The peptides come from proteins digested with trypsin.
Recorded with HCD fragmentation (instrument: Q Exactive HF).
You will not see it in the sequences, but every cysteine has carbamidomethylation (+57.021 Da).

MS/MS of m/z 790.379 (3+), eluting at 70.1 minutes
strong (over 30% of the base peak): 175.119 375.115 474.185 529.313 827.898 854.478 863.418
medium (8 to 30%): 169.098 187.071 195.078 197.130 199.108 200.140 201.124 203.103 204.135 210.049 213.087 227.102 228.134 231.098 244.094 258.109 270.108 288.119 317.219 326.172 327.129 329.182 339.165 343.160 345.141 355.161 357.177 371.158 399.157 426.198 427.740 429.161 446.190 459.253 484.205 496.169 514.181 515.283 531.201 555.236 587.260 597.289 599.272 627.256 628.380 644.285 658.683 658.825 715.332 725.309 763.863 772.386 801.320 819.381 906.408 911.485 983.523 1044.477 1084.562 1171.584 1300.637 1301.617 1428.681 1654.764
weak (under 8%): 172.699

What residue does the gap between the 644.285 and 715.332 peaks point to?
Peak-to-peak difference 71.047; matches alanine (A), residue mass 71.037.

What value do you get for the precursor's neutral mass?
Result 2368.115 Da; calc: (m/z − 1.00728) × 3.

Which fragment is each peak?
ion	m/z
int AP	169.10
b2	187.07
int VP	197.13
int PE-28	199.11
int NI-28	200.14
int ET-28	203.10
int ET-18	213.09
int PE	227.10
int NI	228.13
int ET	231.10
int EN	244.09
int EGA	258.11
b3-18	270.11
b3	288.12
int PEV	326.17
int TEN-18	327.13
int ENI-18	339.17
int TEN	345.14
int APEG	355.16
int ENI	357.18
b4-18	399.16
y7^2+	427.74
int ETEN	474.19
int PEGAE	484.21
b5-17	514.18
y4	529.31
b5	531.20
b6-17	627.26
y5	628.38
b6	644.29
b7	715.33
y15-17^2+	819.38
y15^2+	827.90
y7	854.48
y16^2+	863.42
y8	983.52
y9	1084.56
y10	1171.58
y11	1300.64
y13	1428.68
y15	1654.76

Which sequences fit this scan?
1. GETENIAPEGAESTEPEVPREK, secure